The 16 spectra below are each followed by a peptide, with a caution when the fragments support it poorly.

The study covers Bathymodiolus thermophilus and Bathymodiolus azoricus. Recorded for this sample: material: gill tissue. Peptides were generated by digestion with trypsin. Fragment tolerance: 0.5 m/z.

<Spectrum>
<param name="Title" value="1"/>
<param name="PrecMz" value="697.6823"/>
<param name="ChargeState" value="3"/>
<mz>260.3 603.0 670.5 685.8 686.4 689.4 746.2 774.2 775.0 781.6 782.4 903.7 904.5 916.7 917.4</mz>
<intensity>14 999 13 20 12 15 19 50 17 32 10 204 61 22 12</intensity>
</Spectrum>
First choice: EGVPM(+15.99)ATPVFDGIKEEDIK
Posterior probability: 60%
Marked peaks: 603.0 y16³⁺, 781.6 y14²⁺, 903.7 y16²⁺, 916.7 b17²⁺

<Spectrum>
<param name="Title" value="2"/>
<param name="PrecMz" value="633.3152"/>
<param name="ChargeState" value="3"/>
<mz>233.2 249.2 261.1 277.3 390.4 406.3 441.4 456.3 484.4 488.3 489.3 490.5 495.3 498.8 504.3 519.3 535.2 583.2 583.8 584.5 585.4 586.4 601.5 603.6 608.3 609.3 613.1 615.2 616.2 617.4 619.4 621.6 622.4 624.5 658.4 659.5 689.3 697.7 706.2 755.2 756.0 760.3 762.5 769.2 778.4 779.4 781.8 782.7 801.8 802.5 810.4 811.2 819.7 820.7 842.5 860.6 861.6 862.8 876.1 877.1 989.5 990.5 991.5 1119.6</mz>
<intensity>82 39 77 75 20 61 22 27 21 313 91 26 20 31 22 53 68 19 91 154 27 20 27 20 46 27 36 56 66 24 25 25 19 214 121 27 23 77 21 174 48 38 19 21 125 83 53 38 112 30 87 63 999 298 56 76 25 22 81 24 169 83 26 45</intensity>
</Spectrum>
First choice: not identified

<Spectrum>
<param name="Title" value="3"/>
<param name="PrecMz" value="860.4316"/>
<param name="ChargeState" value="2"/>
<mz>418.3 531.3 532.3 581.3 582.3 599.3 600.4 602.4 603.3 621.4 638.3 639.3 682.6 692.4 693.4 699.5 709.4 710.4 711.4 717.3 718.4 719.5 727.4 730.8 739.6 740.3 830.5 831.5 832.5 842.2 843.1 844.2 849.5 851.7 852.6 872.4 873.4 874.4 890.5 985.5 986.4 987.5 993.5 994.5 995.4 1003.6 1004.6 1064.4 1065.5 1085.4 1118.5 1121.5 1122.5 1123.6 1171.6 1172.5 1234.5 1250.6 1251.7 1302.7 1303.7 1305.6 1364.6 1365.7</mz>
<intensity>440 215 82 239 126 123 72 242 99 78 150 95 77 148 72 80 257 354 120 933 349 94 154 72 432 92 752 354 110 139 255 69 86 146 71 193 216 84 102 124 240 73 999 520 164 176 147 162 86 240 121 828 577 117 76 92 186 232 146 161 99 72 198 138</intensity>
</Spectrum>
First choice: unidentified

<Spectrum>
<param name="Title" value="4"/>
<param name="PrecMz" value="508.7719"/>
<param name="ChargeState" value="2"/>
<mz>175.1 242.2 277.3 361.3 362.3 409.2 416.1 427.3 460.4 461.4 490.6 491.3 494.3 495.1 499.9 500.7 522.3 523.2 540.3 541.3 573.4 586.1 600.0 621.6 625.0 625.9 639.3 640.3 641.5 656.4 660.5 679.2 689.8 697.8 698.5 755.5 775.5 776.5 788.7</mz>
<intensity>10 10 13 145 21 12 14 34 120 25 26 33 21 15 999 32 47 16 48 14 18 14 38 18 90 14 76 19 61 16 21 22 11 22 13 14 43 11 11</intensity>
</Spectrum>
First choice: QLDSIVGER
Posterior probability: 95%
Formula: C42H73N13O16
Cleavages seen: 4 of 8
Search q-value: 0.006
Marked peaks: 361.3 y3, 362.3 y3 iso1, 427.3 b4-NH3, 460.4 y4, 461.4 y4 iso1, 499.9 precursor-H2O²⁺, 540.3 b5-NH3, 541.3 b5-NH3 iso1, 639.3 b6-NH3, 640.3 b6-NH3 iso1, 660.5 y6, 775.5 y7, 776.5 y7 iso1

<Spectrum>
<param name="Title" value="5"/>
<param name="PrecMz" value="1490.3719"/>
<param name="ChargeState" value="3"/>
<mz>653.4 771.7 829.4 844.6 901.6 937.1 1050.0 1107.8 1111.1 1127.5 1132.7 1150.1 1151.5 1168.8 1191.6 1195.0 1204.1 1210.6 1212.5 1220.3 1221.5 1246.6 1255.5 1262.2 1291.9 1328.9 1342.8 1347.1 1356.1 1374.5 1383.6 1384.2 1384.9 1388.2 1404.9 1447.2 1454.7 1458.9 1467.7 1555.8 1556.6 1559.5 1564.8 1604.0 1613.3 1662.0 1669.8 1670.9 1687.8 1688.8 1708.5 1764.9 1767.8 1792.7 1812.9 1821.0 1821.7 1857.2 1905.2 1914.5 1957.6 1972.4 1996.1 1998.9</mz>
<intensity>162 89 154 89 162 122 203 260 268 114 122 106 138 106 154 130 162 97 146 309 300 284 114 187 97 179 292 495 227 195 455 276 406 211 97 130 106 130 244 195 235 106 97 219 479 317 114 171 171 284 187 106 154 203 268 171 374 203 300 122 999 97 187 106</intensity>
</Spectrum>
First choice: not identified

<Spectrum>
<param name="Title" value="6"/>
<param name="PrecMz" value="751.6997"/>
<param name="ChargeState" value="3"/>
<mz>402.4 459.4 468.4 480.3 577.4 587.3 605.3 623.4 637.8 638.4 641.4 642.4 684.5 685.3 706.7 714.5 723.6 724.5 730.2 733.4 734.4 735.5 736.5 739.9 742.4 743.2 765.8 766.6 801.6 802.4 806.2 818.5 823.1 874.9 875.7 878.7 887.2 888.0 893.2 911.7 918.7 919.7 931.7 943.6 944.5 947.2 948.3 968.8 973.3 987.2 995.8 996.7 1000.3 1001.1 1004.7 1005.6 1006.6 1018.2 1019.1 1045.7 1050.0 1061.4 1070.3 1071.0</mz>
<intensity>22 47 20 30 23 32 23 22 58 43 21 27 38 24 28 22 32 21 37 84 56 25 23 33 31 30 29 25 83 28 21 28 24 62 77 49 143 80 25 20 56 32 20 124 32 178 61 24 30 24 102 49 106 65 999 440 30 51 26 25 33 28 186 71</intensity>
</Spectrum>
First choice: unidentified

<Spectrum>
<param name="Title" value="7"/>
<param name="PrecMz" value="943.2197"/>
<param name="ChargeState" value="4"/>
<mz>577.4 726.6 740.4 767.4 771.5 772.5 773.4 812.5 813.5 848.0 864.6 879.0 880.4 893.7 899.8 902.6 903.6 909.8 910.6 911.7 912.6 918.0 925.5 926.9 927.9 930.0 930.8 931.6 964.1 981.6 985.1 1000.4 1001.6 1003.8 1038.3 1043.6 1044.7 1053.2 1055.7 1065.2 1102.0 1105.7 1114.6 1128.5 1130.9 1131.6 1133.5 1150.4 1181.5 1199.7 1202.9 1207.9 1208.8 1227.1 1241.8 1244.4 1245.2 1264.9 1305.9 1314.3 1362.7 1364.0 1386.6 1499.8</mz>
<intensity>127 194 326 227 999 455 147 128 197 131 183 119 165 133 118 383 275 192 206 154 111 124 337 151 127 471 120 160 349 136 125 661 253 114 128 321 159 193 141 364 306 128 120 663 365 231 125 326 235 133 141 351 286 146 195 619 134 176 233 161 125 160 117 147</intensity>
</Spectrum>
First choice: unknown

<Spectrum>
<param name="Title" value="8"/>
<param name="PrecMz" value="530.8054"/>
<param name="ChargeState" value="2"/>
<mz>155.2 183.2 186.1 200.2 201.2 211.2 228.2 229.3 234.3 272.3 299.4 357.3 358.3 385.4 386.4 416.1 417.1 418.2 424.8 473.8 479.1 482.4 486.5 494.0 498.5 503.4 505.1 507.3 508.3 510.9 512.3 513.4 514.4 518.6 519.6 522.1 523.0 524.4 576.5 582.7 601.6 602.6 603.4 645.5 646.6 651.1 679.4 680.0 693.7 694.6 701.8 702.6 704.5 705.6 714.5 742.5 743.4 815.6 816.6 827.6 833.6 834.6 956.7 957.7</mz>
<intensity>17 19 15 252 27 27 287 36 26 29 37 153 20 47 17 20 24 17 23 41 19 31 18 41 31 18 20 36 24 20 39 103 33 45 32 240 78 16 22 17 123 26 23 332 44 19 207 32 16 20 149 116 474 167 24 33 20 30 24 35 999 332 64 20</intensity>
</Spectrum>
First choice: NIEPFLLSK
Posterior probability: 75%
Marked peaks: 200.2 a2, 211.2 b2-NH3, 228.2 b2, 234.3 y2, 357.3 b3, 358.3 b3 iso1, 522.1 precursor-H2O²⁺, 601.6 b5, 602.6 b5 iso1, 704.5 y6, 705.6 y6 iso1, 714.5 b6, 815.6 y7-H2O, 827.6 b7, 833.6 y7, 834.6 y7 iso1

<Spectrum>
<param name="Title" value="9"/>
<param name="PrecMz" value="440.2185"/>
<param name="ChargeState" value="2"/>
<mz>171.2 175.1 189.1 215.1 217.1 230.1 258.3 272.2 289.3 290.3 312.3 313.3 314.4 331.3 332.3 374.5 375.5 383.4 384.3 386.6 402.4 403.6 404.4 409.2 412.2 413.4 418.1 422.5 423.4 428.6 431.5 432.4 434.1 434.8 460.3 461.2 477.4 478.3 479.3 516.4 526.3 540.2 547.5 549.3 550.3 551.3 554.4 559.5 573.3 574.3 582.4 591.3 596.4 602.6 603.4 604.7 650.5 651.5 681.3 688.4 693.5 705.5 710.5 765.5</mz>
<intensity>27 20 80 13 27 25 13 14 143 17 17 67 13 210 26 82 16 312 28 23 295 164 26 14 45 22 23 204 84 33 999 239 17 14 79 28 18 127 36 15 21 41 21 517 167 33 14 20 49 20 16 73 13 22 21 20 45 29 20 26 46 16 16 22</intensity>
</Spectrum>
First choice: unknown

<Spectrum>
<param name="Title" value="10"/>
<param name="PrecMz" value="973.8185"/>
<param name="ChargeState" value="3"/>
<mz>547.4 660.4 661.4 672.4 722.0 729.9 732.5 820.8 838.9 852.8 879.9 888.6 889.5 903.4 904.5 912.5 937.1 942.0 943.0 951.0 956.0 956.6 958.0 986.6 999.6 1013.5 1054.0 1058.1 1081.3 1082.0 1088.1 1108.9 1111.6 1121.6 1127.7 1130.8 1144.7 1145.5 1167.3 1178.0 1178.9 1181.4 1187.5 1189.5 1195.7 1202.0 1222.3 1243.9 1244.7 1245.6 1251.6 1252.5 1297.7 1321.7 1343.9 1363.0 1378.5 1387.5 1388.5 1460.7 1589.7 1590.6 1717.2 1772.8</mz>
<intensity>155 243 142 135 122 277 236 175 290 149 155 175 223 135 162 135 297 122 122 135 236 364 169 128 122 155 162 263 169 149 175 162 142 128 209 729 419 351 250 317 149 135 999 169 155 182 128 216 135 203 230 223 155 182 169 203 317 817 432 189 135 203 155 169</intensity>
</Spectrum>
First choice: no confident match

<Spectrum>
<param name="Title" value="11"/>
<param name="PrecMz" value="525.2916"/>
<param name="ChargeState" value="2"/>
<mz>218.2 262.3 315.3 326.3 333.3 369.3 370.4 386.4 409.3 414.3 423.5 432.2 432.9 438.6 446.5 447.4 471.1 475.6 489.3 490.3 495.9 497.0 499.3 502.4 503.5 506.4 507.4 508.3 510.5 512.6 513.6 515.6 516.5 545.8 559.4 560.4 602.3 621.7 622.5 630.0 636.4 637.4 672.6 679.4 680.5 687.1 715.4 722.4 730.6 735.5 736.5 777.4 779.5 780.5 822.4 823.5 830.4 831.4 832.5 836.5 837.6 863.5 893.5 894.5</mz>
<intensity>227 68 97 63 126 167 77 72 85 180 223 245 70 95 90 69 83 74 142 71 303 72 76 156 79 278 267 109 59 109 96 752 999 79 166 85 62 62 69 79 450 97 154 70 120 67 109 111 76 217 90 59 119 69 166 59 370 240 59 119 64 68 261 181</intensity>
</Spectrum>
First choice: VSQVINFSR
Posterior probability: 80%
Marked peaks: 262.3 y2, 315.3 b3, 386.4 a4, 409.3 y3, 414.3 b4, 499.3 a5, 506.4 y4-NH3, 510.5 b5-NH3, 516.5 precursor-H2O²⁺, 636.4 y5, 637.4 y5 iso1, 735.5 y6, 736.5 y6 iso1, 863.5 y7

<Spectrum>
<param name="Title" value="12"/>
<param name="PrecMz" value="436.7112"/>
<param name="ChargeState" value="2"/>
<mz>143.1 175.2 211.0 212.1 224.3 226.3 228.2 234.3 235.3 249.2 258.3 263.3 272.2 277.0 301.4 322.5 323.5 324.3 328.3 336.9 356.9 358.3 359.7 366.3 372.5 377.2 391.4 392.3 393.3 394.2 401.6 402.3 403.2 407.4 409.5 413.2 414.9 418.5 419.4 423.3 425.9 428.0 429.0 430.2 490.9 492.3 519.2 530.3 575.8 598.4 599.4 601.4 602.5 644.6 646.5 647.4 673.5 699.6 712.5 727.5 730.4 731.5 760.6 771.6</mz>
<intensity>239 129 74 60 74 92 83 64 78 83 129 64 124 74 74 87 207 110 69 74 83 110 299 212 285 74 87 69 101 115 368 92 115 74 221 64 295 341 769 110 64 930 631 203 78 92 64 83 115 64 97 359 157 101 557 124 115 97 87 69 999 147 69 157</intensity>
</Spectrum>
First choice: AAEYYQK
Posterior probability: 25%
Marked peaks: 143.1 b2, 258.3 y2-NH3, 272.2 b3, 301.4 y4²⁺, 401.6 y6²⁺, 407.4 a4, 428.0 precursor-H2O²⁺, 598.4 b5, 601.4 y4, 602.5 y4 iso1, 730.4 y5, 731.5 y5 iso1

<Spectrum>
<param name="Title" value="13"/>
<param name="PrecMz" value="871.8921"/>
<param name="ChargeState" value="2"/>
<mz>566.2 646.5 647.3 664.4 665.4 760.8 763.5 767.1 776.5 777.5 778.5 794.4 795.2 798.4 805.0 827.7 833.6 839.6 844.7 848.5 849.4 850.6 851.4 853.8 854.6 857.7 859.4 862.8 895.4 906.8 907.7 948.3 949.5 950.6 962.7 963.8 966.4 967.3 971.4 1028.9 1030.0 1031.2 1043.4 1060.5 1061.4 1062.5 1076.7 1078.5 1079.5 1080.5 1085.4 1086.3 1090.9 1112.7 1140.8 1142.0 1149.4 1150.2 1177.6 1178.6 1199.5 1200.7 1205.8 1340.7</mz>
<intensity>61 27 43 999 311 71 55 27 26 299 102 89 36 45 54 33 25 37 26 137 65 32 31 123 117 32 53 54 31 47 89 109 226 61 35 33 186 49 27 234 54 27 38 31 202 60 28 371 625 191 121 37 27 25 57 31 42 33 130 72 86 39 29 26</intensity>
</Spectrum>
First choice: unidentified

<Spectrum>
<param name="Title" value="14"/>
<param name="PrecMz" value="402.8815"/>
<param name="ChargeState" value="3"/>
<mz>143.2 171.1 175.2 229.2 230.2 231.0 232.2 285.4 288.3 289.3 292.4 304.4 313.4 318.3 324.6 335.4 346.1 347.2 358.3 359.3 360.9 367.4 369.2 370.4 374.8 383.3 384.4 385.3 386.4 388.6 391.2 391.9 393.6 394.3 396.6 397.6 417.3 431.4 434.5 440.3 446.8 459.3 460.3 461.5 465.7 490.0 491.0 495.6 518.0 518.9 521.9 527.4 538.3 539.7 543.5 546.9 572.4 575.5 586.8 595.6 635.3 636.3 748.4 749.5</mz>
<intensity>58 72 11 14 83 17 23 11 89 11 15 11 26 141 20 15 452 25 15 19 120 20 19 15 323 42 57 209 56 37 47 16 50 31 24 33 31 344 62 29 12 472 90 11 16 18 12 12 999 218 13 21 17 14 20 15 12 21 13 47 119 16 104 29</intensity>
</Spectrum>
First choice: unassigned

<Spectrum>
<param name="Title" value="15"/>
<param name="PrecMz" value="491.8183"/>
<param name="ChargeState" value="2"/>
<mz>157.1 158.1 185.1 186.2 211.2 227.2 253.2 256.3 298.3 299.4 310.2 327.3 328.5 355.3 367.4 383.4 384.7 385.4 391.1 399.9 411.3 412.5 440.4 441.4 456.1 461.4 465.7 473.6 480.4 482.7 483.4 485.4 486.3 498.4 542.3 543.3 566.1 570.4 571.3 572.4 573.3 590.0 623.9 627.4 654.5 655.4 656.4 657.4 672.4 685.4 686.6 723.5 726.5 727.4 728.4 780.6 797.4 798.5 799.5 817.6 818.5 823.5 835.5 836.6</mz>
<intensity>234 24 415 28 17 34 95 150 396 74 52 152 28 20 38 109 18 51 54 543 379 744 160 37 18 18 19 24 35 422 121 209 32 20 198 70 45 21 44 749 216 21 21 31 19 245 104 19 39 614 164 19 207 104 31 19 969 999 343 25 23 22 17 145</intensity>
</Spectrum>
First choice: ALLLSPQIK
Posterior probability: 98%
Formula: C46H83N11O12
Cleavages seen: 6 of 8
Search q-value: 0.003
Marked peaks: 157.1 a2, 185.1 b2, 298.3 b3, 399.9 y7²⁺, 411.3 b4, 480.4 b5-H2O, 482.7 precursor-H2O²⁺, 485.4 y4, 486.3 y4 iso1, 498.4 b5, 572.4 y5, 573.3 y5 iso1, 685.4 y6, 686.6 y6 iso1, 723.5 b7, 798.5 y7, 799.5 y7 iso1, 836.6 b8

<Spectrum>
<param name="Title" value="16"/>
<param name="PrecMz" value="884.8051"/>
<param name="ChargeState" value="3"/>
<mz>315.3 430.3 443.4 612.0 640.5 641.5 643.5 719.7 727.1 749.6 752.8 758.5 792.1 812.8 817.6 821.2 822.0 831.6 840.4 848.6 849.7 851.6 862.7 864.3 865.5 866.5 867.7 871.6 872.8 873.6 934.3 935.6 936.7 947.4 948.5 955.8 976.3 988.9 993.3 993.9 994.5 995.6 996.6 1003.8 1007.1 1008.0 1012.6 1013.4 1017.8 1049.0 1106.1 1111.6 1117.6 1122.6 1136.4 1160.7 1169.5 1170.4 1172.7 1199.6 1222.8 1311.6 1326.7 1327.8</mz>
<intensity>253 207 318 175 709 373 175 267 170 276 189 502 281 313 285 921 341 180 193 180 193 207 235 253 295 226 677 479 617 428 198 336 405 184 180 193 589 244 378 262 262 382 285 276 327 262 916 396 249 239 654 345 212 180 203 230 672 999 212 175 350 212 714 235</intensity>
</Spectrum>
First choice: no confident match